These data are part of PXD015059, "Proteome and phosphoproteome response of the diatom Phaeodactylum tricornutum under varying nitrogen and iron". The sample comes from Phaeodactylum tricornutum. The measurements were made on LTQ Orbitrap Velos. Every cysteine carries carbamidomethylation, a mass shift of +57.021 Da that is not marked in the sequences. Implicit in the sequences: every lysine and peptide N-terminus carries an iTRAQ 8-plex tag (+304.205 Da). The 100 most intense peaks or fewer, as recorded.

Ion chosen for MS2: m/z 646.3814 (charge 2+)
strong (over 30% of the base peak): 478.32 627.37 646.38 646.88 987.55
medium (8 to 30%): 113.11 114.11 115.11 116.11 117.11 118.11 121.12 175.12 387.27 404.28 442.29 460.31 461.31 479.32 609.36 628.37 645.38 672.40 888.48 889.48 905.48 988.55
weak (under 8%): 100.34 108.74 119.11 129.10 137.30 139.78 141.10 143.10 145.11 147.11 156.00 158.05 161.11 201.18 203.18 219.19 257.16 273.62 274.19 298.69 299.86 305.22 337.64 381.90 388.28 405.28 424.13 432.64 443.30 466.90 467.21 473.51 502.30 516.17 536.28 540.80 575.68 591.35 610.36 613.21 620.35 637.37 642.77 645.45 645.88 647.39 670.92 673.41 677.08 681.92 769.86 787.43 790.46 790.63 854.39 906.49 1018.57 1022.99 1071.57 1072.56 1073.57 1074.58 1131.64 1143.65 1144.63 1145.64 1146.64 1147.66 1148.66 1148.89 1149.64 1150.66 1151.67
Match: VTDGLDIVR
Match probability: 99%
Close rivals: none in contention
Modified residues: only the fixed ones; Molecular formula: C49[13C]7H98N15[15N]O18; Precursor error: +2.5 ppm
Ion assignments: 175.12 = y1 +R; 274.19 = y2 +V; 387.27 = y3 +I; 502.30 = y4 +D; 672.40 = y6 +GL; 787.43 = y7 +D; 888.48 = y8 +T; 404.28 = b1 +V; 620.35 = b3 +TD; 790.46 = b5 +GL; 905.48 = b6 +D; 1018.57 = b7 +I; 257.16 = y2-NH3; 637.37 = parent-H2O++; 646.38 = parent++; 305.22 = intact tag; 113.11 = reporter; 114.11 = reporter; 115.11 = reporter; 116.11 = reporter; 117.11 = reporter; 118.11 = reporter; 119.11 = reporter; 121.12 = reporter; 388.28 = y3 M+1; 405.28 = b1 M+1; 646.88 = parent++ M+1; 647.39 = parent++ M+2; 673.41 = y6 M+1; 889.48 = y8 M+1; 906.49 = b6 M+1